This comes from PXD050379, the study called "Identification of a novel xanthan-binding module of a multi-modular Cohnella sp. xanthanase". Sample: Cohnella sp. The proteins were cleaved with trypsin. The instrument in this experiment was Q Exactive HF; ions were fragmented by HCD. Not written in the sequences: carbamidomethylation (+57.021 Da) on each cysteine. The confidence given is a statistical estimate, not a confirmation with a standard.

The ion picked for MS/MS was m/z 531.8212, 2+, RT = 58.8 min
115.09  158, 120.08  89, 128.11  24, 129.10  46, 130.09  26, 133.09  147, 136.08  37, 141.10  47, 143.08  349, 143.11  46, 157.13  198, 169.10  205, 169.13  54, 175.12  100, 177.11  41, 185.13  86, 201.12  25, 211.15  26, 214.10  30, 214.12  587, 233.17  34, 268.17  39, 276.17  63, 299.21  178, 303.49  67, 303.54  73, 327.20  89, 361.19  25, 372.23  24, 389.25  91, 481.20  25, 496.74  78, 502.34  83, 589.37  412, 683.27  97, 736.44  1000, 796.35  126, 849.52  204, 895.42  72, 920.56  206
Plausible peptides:
1) AAAIFSILTR: 99%
PTMs: none; Calculated mass: 1061.6233 Da; Mass error: +4.2 ppm; Explained intensity: 74%; Cleavages seen: 8 of 9; Protein match: PrkA family serine protein kinase (KB449_06955, A0ABT6TCZ9); Location: 354-363; Neutral mass: 1061.628 Da
Peak assignments: y(1) = 175.12; y(2) = 276.17; y(3) = 389.25; y(4) = 502.34; y(5) = 589.37; y(6) = 736.44; y(7) = 849.52; y(8) = 920.56; b(2) = 143.08; b(3) = 214.12; b(4) = 327.20; y(3)-NH3 = 372.23; a(2) = 115.09; a(4) = 299.21; int(AI-CO) = 157.13; int(AI) = 185.13; int(SI) = 201.12; imm(F) = 120.08